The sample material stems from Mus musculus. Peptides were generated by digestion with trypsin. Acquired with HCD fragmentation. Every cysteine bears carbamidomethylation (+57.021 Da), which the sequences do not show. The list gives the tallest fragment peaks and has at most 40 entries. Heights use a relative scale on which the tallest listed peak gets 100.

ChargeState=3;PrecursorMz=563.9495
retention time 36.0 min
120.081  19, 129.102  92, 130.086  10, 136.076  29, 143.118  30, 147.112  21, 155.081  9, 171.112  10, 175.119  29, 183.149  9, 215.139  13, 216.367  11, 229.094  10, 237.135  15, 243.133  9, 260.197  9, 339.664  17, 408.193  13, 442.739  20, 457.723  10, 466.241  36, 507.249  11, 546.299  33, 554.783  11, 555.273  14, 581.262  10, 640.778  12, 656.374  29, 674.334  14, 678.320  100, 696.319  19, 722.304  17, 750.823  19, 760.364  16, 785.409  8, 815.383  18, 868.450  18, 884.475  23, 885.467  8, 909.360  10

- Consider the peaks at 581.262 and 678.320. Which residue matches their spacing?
  Gap of 97.058 observed, consistent with residue mass 97.053 for proline (P).

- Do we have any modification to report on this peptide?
  No, nothing to report.

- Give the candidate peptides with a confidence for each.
  1. AVKNFTDVHPDYGAR - confident, 99%

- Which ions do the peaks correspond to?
  y6+ (678.320), y4+ (466.241), a2+ (143.118), y1+ (175.119), Imm-Y (136.076), y12++ (696.319), Imm-F (120.081), y7+ (815.383), y6++ (339.664), y13++ (760.364), int VH (237.135), y7++ (408.193), y13+++ (507.249), y5+ (581.262), y8++ (457.723), b2+ (171.112)